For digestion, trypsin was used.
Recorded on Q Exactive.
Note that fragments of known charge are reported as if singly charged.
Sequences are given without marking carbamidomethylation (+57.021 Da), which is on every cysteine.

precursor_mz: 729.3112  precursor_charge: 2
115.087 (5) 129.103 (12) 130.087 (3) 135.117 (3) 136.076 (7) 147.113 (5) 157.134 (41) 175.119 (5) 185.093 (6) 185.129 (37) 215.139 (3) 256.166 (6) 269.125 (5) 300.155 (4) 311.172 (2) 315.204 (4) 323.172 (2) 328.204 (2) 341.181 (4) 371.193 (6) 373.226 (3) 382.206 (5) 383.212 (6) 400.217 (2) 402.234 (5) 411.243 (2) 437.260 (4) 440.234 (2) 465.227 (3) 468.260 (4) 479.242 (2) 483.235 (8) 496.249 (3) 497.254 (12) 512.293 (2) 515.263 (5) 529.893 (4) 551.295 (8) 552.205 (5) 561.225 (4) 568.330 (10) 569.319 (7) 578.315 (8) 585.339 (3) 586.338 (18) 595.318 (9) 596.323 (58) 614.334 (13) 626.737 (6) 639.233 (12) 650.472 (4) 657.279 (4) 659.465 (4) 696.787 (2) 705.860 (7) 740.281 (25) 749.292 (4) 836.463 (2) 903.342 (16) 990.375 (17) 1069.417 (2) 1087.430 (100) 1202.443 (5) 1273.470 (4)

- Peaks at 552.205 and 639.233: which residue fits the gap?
  The gap amounts to 87.028; the matching residue is serine (S) at residue mass 87.032.

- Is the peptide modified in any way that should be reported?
  No modification to report.

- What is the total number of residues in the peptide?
  A total of 13 residues.

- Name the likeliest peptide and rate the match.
  ALADPSYTSGCCR
Probability: 0.99
Next best: none close

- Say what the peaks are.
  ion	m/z
Y immonium	136.08
a2	157.13
y1	175.12
PS internal	185.09
b2	185.13
b3	256.17
LAD internal	300.16
b4	371.19
y4	552.21
y5	639.23
y6	740.28
y7	903.34
y8	990.38
y9-H2O	1069.42
y9	1087.43
y10	1202.44

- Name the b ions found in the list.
  b2, b3 and b4.

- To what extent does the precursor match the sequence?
  Calculation gives m/z 729.3110, hence an error of +0.2 ppm.

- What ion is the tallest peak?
  The signal at m/z 1087.430 is annotated y9: the last 9 residues (PSYTSGCCR), charge 1+.

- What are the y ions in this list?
  y1, y4, y5, y6, y7, y8, y9 and y10.